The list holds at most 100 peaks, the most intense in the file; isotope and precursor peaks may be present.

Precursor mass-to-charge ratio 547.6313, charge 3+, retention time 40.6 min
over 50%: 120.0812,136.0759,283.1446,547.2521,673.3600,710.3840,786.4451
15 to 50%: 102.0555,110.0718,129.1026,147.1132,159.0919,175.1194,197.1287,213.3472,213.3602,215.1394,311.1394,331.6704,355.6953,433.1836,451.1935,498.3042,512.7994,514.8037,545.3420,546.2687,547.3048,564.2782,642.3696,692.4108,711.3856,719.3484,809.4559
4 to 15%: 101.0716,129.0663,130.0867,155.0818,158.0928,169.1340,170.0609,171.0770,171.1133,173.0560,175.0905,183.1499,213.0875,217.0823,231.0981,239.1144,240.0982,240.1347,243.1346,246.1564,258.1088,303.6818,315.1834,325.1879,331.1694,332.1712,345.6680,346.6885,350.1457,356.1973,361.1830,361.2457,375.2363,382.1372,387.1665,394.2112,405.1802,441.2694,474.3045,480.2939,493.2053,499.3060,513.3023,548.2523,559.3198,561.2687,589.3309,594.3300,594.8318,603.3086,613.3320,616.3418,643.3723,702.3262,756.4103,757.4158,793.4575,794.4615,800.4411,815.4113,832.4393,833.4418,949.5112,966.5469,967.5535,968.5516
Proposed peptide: WKEQFLVPDHTIK
ID confidence: almost certain, 99%
Modified residues: none; Elemental formula: C78H117N19O20; Monoisotopic mass: 1639.8722 Da; Error: -0.1 ppm; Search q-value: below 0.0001; Residues the ladder does not order: W1-K2, E3-F5, T11-I12
Peak annotations: Q immonium at 101.0716; E immonium at 102.0555; H immonium at 110.0718; F immonium at 120.0812; y1-18 at 129.1026; y1-17 at 130.0867; y1 at 147.1132; b2(2+) at 158.0928; W immonium at 159.0919; b2 at 315.1834; y6-18(2+) at 346.6885; PDH internal at 350.1457; y6(2+) at 355.6953; y6(2+)+i at 356.1973; y3 at 361.2457; EQF-18 internal at 387.1665; EQF internal at 405.1802; PDHT internal at 451.1935; y4-18 at 480.2939; y4 at 498.3042; y4+i at 499.3060; PDHTI internal at 564.2782; y5 at 613.3320; b5-17 at 702.3262; y6 at 710.3840; y6+i at 711.3856; b5 at 719.3484; y7 at 809.4559; b6-17 at 815.4113; b6 at 832.4393; b6+i at 833.4418

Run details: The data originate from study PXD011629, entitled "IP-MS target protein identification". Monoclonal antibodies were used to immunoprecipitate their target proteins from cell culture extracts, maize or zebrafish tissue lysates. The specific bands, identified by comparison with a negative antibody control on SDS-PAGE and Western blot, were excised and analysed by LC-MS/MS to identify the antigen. Experimental condition: material: SDS-PAGE gel band of immunoprecipitate; treatment: immunoprecipitation with monoclonal antibody; extract: antibody pull-down, in-gel digest. Digestion protease: trypsin. The fragments were produced by HCD.